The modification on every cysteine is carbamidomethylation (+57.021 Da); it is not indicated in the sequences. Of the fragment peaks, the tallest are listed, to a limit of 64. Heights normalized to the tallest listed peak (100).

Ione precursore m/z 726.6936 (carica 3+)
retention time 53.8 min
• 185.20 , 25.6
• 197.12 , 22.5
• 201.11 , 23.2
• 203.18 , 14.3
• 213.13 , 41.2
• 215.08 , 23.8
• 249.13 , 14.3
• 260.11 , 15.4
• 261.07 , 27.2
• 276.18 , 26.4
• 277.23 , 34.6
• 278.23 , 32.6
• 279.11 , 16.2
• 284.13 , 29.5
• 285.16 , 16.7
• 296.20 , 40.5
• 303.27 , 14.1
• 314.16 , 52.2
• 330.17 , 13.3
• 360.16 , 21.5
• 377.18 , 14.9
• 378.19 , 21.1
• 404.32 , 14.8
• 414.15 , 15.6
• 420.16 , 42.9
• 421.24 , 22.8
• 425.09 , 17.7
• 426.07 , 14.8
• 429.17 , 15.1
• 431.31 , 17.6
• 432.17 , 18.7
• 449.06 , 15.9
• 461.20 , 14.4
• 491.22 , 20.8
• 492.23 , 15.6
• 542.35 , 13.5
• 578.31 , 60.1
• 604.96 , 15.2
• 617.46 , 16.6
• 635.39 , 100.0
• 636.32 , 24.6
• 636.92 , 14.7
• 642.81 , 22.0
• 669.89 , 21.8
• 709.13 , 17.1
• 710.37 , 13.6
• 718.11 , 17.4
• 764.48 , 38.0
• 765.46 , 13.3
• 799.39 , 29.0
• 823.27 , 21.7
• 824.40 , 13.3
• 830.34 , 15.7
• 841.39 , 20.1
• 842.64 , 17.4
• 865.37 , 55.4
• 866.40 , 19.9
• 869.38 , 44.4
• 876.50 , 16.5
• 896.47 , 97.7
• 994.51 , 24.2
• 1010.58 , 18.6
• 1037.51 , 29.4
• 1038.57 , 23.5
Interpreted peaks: 635.39 (y7), 578.31 (y6), 865.37 (y9), 420.16 (y4), 213.13 (b2), 764.48 (y8), 284.13 (b3), 1037.51 (b11), 185.20 (a2), 636.32 (y7 M+1), 994.51 (y10), 1038.57 (b11 M+1), 491.22 (y5), 841.39 (b9), 866.40 (y9 M+1), 765.46 (y8 M+1)
Interpretation: LVASGPSQTPVFETEGSAGTSR
Reliability: confident, 99%
Mods: none | Precursor error: -0.5 ppm | Explained intensity: 35% | Organism: Mus musculus | Order taken from the database: L1-V2, S4-T9, P10-V11, G19-R22

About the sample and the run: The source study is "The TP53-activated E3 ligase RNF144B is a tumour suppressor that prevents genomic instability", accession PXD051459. Derived from Mus musculus. The sample: material: oncogene-expressing (E1A, HRas G12V) mouse embryonic fibroblasts; genotype: Rnf144b knockdown (shRNA); medium: DMEM with 10% FBS. Proteins were subjected to digestion with trypsin. Setup: Orbitrap Eclipse, HCD. MS2 resolution: low (0.5 m/z tolerance).